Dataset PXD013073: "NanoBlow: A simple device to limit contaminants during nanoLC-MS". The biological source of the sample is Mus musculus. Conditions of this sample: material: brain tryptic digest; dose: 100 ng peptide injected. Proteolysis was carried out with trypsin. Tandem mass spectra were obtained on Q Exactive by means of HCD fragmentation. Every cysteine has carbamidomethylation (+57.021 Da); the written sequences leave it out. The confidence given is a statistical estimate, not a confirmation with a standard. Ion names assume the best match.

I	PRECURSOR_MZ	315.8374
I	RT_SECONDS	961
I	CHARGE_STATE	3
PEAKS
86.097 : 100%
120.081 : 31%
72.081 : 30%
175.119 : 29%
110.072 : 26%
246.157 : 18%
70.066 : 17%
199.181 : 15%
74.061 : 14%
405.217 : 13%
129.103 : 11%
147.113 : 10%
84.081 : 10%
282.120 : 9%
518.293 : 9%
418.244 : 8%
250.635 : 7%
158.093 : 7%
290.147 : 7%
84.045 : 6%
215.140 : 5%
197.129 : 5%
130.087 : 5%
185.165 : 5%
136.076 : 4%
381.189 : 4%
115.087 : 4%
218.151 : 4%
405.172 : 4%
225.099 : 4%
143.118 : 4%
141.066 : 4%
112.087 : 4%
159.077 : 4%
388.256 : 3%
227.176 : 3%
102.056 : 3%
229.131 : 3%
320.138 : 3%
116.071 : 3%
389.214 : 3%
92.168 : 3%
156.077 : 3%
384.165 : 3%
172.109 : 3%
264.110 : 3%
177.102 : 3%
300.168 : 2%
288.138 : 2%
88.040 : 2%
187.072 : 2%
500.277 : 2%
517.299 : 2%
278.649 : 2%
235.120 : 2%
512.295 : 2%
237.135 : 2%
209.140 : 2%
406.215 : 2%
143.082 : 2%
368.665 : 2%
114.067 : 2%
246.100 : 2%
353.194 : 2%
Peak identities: y(1) +R = 175.119; y(2) +A = 246.157; y(4) +TA = 418.244; b(3) +GSH = 282.120; b(4) +V = 381.189; y(1)-17 = 158.093; y(2)-17 = 229.131; y(3)-17 = 300.168; b(3)-18 = 264.110; a(4) = 353.194; immonium V = 72.081; immonium T = 74.061; immonium H = 110.072; immonium R-17 = 112.087; immonium F = 120.081
Interpretation: GSHVFTAAR
Conf.: very high
Mods: none | Elemental formula: C41H64N14O12 | Monoisotopic mass: 944.4828 Da | Precursor mass error: +8.0 ppm | Organism: Mus musculus | Precursor neutral mass: 944.490 Da